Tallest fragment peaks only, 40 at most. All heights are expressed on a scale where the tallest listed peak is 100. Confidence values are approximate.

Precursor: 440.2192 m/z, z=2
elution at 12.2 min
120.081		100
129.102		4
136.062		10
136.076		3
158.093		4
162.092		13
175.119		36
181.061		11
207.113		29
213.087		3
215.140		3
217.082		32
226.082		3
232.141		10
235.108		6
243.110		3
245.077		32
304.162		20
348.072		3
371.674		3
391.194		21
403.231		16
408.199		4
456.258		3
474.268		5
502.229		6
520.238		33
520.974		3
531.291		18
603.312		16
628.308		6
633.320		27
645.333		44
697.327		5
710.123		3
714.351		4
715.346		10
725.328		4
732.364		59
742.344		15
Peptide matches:
1. FSNQVER (99%)
PTMs: none
Molecular formula: C37H58N12O13
Precursor error: -0.9 ppm
Organism: Candidatus Thiodictyon
Observed mass: 878.424 Da
Peak assignments:
120.081		100 Imm-F
129.102		4 unknown
136.062		10 unknown
136.076		3 unknown
158.093		4 y1-NH3
162.092		13 unknown
175.119		36 y1
181.061		11 unknown
207.113		29 a2
213.087		3 unknown
215.140		3 unknown
217.082		32 unknown
226.082		3 unknown
232.141		10 unknown
235.108		6 b2
243.110		3 int(NQ)
245.077		32 unknown
304.162		20 y2
348.072		3 unknown
371.674		3 unknown
391.194		21 unknown
403.231		16 y3
408.199		4 unknown
456.258		3 unknown
474.268		5 unknown
502.229		6 unknown
520.238		33 unknown
520.974		3 unknown
531.291		18 y4
603.312		16 unknown
628.308		6 y5-NH3
633.320		27 unknown
645.333		44 y5
697.327		5 unknown
710.123		3 unknown
714.351		4 y6-H2O
715.346		10 unknown
725.328		4 unknown
732.364		59 y6
742.344		15 unknown

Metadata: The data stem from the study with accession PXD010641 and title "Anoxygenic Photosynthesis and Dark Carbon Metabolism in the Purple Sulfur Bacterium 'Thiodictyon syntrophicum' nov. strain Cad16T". Sample source (organism): Candidatus Thiodictyon syntrophicum str. Cad16. Sample details: strain: Cad16T; genome: GCA_002813775.1; material: cells from in situ dialysis bag culture; medium: autotrophic Pfennig's medium II; setting: Lake Cadagno chemocline, in situ. Proteolysis was carried out with trypsin. Instrument: Q Exactive; fragmentation: HCD.